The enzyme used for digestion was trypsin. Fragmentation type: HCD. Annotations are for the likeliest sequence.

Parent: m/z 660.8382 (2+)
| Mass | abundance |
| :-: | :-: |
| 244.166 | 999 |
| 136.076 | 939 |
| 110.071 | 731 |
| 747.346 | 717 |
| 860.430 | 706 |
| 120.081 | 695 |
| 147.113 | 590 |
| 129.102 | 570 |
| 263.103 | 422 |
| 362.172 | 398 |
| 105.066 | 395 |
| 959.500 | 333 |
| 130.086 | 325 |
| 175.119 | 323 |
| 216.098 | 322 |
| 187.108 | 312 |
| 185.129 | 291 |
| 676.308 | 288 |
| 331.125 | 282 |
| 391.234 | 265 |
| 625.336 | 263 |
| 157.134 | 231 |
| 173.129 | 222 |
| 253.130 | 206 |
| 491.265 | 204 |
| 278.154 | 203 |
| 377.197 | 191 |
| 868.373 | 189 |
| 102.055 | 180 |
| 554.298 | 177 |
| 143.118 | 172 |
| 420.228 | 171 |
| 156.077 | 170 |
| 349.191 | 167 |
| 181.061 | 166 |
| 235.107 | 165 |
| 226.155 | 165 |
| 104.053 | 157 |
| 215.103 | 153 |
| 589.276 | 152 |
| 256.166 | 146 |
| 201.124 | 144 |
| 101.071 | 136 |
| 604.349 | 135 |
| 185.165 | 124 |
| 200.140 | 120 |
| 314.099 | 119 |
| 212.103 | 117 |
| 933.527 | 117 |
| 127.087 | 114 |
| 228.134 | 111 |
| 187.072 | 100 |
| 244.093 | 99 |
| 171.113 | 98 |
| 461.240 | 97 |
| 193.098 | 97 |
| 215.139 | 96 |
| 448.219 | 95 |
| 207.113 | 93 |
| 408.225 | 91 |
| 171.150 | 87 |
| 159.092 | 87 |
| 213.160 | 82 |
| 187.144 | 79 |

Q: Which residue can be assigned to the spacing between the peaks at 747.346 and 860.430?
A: Peak-to-peak difference 113.084; matches leucine or isoleucine (L/I), residue mass 113.084.

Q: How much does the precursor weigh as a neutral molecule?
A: 1319.662 Da, from (m/z − 1.00728) × 2.

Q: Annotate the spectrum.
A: 104.053 is imm M, 120.081 is imm F, 175.119 is y1, 235.107 is a2, 263.103 is b2, 362.172 is b3, 377.197 is y3, 461.240 is b4, 589.276 is y5, 676.308 is y6, 747.346 is y7, 860.430 is y8, 959.500 is y9

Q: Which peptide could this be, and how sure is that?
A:
#1 FDVVIASPDAMR (prob. 99%)

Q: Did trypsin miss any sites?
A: No missed sites.

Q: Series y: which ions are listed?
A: y1, y3, y5, y6, y7, y8 and y9.

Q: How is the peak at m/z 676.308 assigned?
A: m/z 676.308 is identified as y6, representing the last 6 residues (SPDAMR), charge 1+.